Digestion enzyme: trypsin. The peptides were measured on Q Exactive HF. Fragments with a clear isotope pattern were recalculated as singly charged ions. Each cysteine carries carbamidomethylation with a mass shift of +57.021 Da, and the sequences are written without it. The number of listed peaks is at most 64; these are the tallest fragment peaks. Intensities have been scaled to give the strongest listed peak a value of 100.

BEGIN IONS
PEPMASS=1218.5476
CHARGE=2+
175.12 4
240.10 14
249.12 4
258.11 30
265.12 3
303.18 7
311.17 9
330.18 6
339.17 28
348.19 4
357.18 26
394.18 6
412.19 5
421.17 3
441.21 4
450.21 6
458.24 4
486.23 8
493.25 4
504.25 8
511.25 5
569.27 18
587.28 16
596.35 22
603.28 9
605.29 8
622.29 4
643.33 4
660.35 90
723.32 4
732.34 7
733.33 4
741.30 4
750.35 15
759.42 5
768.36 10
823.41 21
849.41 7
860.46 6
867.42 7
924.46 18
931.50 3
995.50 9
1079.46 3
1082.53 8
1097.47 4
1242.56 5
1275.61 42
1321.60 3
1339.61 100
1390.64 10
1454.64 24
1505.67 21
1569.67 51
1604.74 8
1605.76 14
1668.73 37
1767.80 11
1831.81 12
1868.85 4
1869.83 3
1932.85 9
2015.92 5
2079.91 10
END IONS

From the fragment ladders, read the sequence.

The precursor sits at m/z 1218.5476 with charge 2+, so the neutral mass is 2435.081 Da.

y ions read from the C-terminal end; the starting point is water plus a proton (19.018):
y1 175.12: +156.10 = R
y2 303.18: +128.06 = Q
y3 450.21: +147.03 = M(+15.99)
y5 660.35: +210.14 = a gap, perhaps L/I + P
y6 823.41: +163.06 = Y
y7 924.46: +101.05 = T
y8 995.50: +71.04 = A
y9 1082.53: +87.03 = S
y10 1242.56: +160.03 = C(+57.02)
y11 1339.61: +97.05 = P
y12 1454.64: +115.03 = D
y13 1569.67: +115.03 = D
y14 1668.73: +99.06 = V
y15 1831.81: +163.08 = Y
y16 1932.85: +101.04 = T
y17 2079.91: +147.06 = F
Last y ion to MH+: 356.18 = an unresolved gap

For the b series, read from the N-terminus and start from a proton (1.007):
b2 258.11: +257.10 = a gap, perhaps A + W, or C(+57.02) + P, or E + Q
b3 357.18: +99.07 = V
b4 504.25: +147.07 = F
b5 605.29: +101.04 = T
b6 768.36: +163.07 = Y
b7 867.42: +99.06 = V
b9 1097.47: +230.05 = tentatively D + D

The steps fix (257.10 Da)VFTYVDDPCSATY(210.14 Da)M(+15.99)QR, where a mass stands for residues that they leave open.

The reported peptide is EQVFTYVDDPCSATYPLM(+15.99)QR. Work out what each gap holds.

Gap 257.10 -> EQ (257.101)
Gap 210.14 -> PL (210.137)
Total: 2435.077 Da calculated, 2435.081 Da from the precursor.

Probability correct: 0.99
Ions assigned: y(1) 175.12; b(2)-H2O 240.10; internal-FT 249.12; b(2) 258.11; internal-TY 265.12; y(2) 303.18; internal-VFT-H2O 330.18; b(3)-H2O 339.17; internal-VFT 348.19; b(3) 357.18; internal-FTY-H2O 394.18; internal-FTY 412.19; y(3) 450.21; b(4)-H2O 486.23; b(4) 504.25; internal-VFTY 511.25; b(5)-H2O 587.28; y(5)-CH4SO 596.35; b(5) 605.29; y(5)-NH3 643.33; y(5) 660.35; b(6)-H2O 750.35; y(6)-CH4SO 759.42; b(6) 768.36; y(6) 823.41; b(7)-H2O 849.41; y(7)-CH4SO 860.46; b(7) 867.42; y(7) 924.46; y(8)-CH4SO 931.50; y(8) 995.50; b(9)-H2O 1079.46; y(9) 1082.53; b(9) 1097.47; y(10) 1242.56; y(11)-CH4SO 1275.61; y(11)-H2O 1321.60; y(11) 1339.61; y(12)-CH4SO 1390.64; y(12) 1454.64; y(13)-CH4SO 1505.67; y(13) 1569.67; y(14)-CH4SO 1604.74; y(14) 1668.73; y(15)-CH4SO 1767.80; y(15) 1831.81; y(16)-CH4SO 1868.85; y(16) 1932.85; y(17)-CH4SO 2015.92; y(17) 2079.91